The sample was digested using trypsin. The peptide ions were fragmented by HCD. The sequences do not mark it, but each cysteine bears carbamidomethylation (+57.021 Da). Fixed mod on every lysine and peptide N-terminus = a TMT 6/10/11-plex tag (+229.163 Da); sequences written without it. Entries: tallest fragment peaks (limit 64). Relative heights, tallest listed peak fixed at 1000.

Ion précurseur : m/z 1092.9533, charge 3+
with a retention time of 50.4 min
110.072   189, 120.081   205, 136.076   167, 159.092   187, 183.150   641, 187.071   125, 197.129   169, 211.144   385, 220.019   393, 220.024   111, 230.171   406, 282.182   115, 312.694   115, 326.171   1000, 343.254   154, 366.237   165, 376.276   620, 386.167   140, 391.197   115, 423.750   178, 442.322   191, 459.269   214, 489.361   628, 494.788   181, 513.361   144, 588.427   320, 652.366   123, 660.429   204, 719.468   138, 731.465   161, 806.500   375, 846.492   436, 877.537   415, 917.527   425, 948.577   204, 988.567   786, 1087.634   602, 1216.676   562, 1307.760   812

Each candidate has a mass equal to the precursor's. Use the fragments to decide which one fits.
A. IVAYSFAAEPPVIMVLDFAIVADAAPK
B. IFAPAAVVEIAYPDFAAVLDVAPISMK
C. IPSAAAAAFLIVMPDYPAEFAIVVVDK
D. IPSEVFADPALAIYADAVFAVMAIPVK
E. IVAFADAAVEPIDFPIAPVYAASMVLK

E, sequence IVAFADAAVEPIDFPIAPVYAASMVLK.

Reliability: 99%
Ion assignments: y1 at 376.276 | y2 at 489.361 | y3 at 588.427 | y4 at 719.468 | y5 at 806.500 | y6 at 877.537 | y7 at 948.577 | y10 at 1307.760 | b1 at 343.254 | b2 at 442.322 | b3 at 513.361 | b4 at 660.429 | b5 at 731.465 | b6 at 846.492 | b7 at 917.527 | b8 at 988.567 | b9 at 1087.634 | b10 at 1216.676 | int(PI-CO) at 183.150 | int(AD) at 187.071 | int(PV) at 197.129 | int(PI) at 211.144 | int(PIA) at 282.182 | int(VEP) at 326.171 | imm F at 120.081 | imm Y at 136.076 | cleaved tag at 230.171